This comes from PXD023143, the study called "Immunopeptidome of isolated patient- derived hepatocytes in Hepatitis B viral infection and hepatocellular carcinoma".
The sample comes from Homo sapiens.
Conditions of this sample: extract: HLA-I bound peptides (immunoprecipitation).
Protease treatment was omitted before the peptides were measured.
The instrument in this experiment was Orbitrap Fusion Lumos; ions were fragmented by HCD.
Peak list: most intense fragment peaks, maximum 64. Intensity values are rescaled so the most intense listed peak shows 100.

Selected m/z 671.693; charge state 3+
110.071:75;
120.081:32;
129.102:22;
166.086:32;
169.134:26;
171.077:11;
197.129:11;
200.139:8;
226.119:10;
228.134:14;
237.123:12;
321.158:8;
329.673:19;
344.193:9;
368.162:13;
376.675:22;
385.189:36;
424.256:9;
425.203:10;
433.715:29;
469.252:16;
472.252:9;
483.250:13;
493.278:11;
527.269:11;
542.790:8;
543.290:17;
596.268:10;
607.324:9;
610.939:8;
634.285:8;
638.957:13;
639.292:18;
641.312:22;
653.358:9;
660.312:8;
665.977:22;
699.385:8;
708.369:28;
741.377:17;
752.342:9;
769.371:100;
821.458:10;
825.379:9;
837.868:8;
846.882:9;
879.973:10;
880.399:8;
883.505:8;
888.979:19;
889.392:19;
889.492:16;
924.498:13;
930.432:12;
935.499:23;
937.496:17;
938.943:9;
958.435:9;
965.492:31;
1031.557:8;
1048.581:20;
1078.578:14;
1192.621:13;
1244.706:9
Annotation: 769.371 b7; 385.189 b7^2; 120.081 immonium F; 166.086 y1; 965.492 b9; 433.715 b8^2; 708.369 y6; 169.134 PV-CO internal; 935.499 y8; 376.675 b7-NH3^2; 641.312 b6; 1048.581 y9; 888.979 b16^2; 937.496 a9; 741.377 a7; 228.134 LN internal; 1078.578 b10; 483.250 b9^2; 1192.621 b11; 924.498 b17^2; 237.123 y2; 493.278 y4; 527.269 b5; 197.129 PV internal; 879.973 b16-H2O^2; 425.203 b8-NH3^2; 226.119 QP internal; 821.458 y7; 472.252 TNKQ internal; 607.324 y5; 424.256 PVLN internal; 653.358 b12^2; 752.342 b7-NH3; 1244.706 y11; 344.193 TNK internal; 321.158 b6^2; 1031.557 y9-NH3; 200.139 LN-CO internal
Ranking: {"ANRGQNQPVLNITNKQAF": 0.99}
Elemental formula: C86H141N29O27 | Matched intensity: 64% | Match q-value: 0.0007 | Neutral mass: 2012.057 Da